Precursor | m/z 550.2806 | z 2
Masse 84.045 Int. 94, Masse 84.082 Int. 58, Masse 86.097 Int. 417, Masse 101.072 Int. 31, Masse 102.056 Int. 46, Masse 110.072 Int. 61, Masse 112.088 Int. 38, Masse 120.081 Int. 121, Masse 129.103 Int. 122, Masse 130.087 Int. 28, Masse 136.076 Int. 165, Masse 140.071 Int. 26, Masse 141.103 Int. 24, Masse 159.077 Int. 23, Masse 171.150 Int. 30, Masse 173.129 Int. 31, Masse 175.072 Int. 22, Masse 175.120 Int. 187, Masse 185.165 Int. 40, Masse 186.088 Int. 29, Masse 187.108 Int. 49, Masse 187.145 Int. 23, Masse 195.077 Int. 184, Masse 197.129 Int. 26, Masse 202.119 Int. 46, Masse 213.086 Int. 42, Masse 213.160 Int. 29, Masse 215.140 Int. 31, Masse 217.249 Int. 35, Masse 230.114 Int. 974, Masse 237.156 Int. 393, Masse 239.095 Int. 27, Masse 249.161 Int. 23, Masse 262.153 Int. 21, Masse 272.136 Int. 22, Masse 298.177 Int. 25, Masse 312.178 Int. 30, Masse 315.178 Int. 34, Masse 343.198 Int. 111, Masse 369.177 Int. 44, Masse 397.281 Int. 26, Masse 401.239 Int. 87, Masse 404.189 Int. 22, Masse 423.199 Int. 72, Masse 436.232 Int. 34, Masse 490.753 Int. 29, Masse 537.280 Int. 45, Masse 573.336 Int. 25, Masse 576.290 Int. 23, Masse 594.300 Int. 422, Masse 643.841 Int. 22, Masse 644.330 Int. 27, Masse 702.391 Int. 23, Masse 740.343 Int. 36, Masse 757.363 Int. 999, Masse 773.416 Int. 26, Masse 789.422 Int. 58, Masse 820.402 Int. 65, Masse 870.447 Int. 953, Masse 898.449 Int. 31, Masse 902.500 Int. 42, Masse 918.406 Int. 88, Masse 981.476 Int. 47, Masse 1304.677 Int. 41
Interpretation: TQIYGTFNR
Match probability: 99%
Mods: none
Elemental formula: C49H74N14O15
Theoretical neutral mass: 1098.5458 Da
Mass error: +0.8 ppm
Explained intensity: 69%
Bond coverage: 6 of 8
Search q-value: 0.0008
Protein: Cytoplasmic dynein 1 heavy chain 1 (DYNC1H1, Q14204)
Position in protein: 2745-2753
Organism: Homo sapiens
Observed mass: 1098.547 Da
Stretches of unproven order: T1-Q2, F7-N8
Annotated peaks: 175.120 is y1+, 436.232 is y3+, 537.280 is y4+, 594.300 is y5+, 757.363 is y6+, 870.447 is y7+, 230.114 is b2+, 343.198 is b3+, 272.136 is y2-NH3+, 576.290 is y5-H2O+, 740.343 is y6-NH3+, 981.476 is y8-NH3+, 490.753 is y8-H2O++, 213.086 is b2-NH3+, 202.119 is a2+, 159.077 is int. GT, 84.045 is imm. Q-NH3, 86.097 is imm. L/I, 101.072 is imm. Q, 112.088 is imm. R-NH3, 120.081 is imm. F, 136.076 is imm. Y

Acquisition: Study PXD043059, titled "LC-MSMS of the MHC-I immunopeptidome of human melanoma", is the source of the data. Origin (species): Homo sapiens. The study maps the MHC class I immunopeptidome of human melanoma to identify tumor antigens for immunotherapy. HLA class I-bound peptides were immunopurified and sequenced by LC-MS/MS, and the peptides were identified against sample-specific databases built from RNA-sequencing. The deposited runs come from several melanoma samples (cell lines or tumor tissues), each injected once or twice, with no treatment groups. The sample: extract: MHC class I immunoprecipitated peptides. These peptides were analyzed without prior protease digestion. Mass spectrometer: orbitrap.